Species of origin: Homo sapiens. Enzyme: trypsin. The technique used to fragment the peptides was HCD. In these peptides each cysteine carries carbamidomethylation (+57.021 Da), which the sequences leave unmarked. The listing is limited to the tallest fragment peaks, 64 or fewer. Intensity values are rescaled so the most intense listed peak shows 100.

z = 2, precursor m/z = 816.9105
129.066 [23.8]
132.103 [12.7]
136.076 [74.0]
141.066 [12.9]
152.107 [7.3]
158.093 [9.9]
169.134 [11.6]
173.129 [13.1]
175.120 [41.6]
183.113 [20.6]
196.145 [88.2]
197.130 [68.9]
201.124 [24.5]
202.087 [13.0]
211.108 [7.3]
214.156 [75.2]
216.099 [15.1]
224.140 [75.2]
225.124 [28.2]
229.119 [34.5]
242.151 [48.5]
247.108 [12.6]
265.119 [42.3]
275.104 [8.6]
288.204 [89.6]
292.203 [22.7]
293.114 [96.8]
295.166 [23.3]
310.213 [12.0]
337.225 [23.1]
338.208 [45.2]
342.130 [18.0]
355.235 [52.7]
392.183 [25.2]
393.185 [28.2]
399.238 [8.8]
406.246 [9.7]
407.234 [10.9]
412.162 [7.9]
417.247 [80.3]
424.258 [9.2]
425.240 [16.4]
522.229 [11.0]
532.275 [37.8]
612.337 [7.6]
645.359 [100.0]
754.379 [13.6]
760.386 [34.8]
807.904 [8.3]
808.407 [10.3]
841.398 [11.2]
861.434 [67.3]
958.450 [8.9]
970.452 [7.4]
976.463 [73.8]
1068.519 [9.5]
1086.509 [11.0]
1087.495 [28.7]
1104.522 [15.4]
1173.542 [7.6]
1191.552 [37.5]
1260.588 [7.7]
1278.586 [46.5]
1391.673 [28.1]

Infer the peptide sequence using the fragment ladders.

The precursor ion (m/z 816.9105, charge 2+) has a neutral mass of 1631.806 Da.

y series (read from the C-terminus; start 19.018, water plus a proton):
y1 175.120: +156.102 = R
y2 288.204: +113.084 = L/I
y3 417.247: +129.043 = E
y4 532.275: +115.028 = D
y5 645.359: +113.084 = L/I
y6 760.386: +115.027 = D
y7 861.434: +101.048 = T
y8 976.463: +115.029 = possibly D
y9 1104.522: +128.059 = Q
y10 1191.552: +87.030 = S
y11 1278.586: +87.034 = S
y12 1391.673: +113.087 = L/I
Gap from the last y ion to MH+: 241.14 = a gap (could be L/I + Q, in either order)

The b ions, taken from the N-terminus, build up from a proton (1.007):
b2 242.151: +241.144 = a gap (could be L/I + Q, in either order)
b3 355.235: +113.084 = L/I

What the steps support is [241.144]LSSQ[115.029]TDLDELR; they leave the rest open. Any L could be I.

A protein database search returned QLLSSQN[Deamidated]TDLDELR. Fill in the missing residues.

241.144: QL, 241.143 by calculation
115.029: N[Deamidated], 115.027 by calculation
Its calculated mass is 1631.800 Da, and the precursor gives 1631.806.

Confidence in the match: confident
What each peak is:
mz,ion
158.093,y1-NH3
173.129,internal LS-CO
175.120,y1
183.113,internal LS-H2O
201.124,internal LS
214.156,a2
216.099,internal SQ
224.140,b2-H2O
225.124,b2-NH3
229.119,internal DL
242.151,b2
288.204,y2
337.225,b3-H2O
338.208,b3-NH3
355.235,b3
399.238,y3-H2O
417.247,y3
424.258,b4-H2O
425.240,b4-NH3
532.275,y4
645.359,y5
754.379,b7-H2O
760.386,y6
807.904,p-H2O++
808.407,p-H2O++ isotope
861.434,y7
958.450,y8-H2O
970.452,b9-H2O
976.463,y8
1086.509,y9-H2O
1087.495,y9-NH3
1104.522,y9
1173.542,y10-H2O
1191.552,y10
1278.586,y11
1391.673,y12